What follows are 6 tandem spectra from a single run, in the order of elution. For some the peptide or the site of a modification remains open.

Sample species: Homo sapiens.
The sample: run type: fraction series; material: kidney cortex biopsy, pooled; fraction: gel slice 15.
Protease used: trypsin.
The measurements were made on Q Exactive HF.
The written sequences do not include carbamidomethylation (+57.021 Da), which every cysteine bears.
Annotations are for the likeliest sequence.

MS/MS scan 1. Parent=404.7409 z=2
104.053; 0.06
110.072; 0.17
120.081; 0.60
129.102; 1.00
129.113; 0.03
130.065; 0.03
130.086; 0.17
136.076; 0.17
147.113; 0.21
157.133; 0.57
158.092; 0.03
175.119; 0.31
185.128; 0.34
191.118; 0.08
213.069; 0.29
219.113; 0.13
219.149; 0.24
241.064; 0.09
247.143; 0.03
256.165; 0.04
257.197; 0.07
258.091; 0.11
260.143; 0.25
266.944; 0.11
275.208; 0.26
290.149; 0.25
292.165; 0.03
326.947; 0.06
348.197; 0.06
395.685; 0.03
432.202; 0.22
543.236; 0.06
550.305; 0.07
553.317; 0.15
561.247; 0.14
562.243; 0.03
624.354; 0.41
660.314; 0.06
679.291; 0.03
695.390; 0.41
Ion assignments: 147.113: y(1) | 275.208: y(2) | 553.317: y(4) | 624.354: y(5) | 695.390: y(6) | 348.197: y(6)^2 | 185.128: b(2) | 256.165: b(3) | 129.102: y(1)-H2O | 130.086: y(1)-NH3 | 257.197: y(2)-H2O | 157.133: a(2) | 191.118: int AF-CO | 219.113: int AF | 260.143: int MK | 290.149: int AAF | 104.053: immonium M | 120.081: immonium F
Top hit: LAAFMKK, 98%
Modified residues: none | Bonds covered: 5 of 6

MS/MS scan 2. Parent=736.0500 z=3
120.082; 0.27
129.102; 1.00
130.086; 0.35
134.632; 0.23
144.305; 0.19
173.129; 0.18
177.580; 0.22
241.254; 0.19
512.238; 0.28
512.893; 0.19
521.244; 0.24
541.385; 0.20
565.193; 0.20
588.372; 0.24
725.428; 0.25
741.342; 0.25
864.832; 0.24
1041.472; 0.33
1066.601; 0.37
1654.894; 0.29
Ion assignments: 588.372: y(6) | 725.428: y(7) | 1066.601: y(11) | 1041.472: b(9) | 521.244: b(9)^2 | 129.102: y(1)-H2O | 130.086: y(1)-NH3 | 512.238: b(9)-H2O^2
Top hit: QIMRPDDANVAGNVHGGTILK, 60%

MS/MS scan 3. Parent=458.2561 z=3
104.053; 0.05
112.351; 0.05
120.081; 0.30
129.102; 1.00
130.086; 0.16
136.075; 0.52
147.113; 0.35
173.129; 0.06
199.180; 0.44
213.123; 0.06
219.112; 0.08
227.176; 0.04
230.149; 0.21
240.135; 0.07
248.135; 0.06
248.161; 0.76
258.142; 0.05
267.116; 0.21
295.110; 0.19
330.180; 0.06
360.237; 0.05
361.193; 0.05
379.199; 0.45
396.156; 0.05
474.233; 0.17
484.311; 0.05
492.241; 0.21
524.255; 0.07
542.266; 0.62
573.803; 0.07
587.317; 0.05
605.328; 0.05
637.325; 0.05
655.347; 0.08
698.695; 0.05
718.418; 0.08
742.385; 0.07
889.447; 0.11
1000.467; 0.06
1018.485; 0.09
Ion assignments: 147.113: y(1) | 248.161: y(2) | 379.199: y(3) | 542.266: y(4) | 655.347: y(5) | 742.385: y(6) | 889.447: y(7) | 1018.485: y(8) | 573.803: y(9)^2 | 227.176: b(2) | 484.311: b(4) | 718.418: b(6) | 129.102: y(1)-H2O | 130.086: y(1)-NH3 | 230.149: y(2)-H2O | 361.193: y(3)-H2O | 524.255: y(4)-H2O | 637.325: y(5)-H2O | 1000.467: y(8)-H2O | 199.180: a(2) | 267.116: int YM-CO | 295.110: int YM | 104.053: immonium M | 120.081: immonium F | 136.075: immonium Y
Top hit: LIKEFSIYMTK, 99%
Modified residues: none | Bonds covered: 9 of 10

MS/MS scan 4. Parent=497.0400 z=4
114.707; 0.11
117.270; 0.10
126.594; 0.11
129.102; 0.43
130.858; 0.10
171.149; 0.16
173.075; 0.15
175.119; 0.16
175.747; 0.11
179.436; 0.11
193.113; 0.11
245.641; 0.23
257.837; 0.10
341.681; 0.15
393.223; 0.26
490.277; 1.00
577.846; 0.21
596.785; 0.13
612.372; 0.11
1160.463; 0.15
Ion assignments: 175.119: y(1) | 393.223: y(3) | 490.277: y(4) | 245.641: y(4)^2 | 612.372: b(6) | 577.846: b(11)^2 | 171.149: a(2)
Top hit: VVLKGDVSLKDIIDPAFR, 90%
Modified residues: none | Bonds covered: 5 of 17

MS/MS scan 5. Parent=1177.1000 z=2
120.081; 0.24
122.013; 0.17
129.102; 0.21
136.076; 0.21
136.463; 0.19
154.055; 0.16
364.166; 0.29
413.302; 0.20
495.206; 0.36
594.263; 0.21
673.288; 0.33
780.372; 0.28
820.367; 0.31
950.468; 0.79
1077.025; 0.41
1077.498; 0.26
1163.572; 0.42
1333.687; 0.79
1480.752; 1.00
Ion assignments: 364.166: y(3) | 495.206: y(4) | 594.263: y(5) | 780.372: y(7) | 950.468: y(9) | 1163.572: y(12) | 1333.687: y(14) | 1480.752: y(15) | 1077.025: y(22)^2 | 1077.498: b(11) | 129.102: y(1)-H2O | 120.081: immonium F
Top hit: VTPGSTCAVFGLGGVGLSVVMGCK, 90%
Modified residues: only the fixed ones | Bonds covered: 10 of 23

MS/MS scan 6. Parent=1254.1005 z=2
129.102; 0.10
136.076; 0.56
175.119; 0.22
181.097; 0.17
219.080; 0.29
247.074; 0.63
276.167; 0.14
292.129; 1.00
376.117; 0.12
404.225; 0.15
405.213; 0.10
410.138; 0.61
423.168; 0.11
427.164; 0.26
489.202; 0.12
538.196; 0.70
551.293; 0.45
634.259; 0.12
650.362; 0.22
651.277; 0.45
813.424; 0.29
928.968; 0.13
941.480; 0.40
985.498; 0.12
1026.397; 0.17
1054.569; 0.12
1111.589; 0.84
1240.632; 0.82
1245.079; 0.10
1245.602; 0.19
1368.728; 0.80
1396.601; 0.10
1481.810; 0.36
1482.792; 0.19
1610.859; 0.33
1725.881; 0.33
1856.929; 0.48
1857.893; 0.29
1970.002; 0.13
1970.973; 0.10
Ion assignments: 175.119: y(1) | 276.167: y(2) | 404.225: y(3) | 551.293: y(4) | 650.362: y(5) | 813.424: y(6) | 941.480: y(7) | 1054.569: y(8) | 1111.589: y(9) | 1240.632: y(10) | 1368.728: y(11) | 1481.810: y(12) | 1610.859: y(13) | 1725.881: y(14) | 1856.929: y(15) | 928.968: y(15)^2 | 1970.002: y(16) | 985.498: y(16)^2 | 247.074: b(2) | 410.138: b(3) | 538.196: b(4) | 651.277: b(5) | 1026.397: b(8) | 1396.601: b(11) | 634.259: b(5)-NH3 | 219.080: a(2) | 292.129: int YQ | 376.117: int MDE | 405.213: int YQI | 423.168: int MYQ | 489.202: int IMDE | 136.076: immonium Y
Top hit: DMYQIMDEIKEGIQYVFQTR, 99%
Modified residues: none | Bonds covered: 18 of 19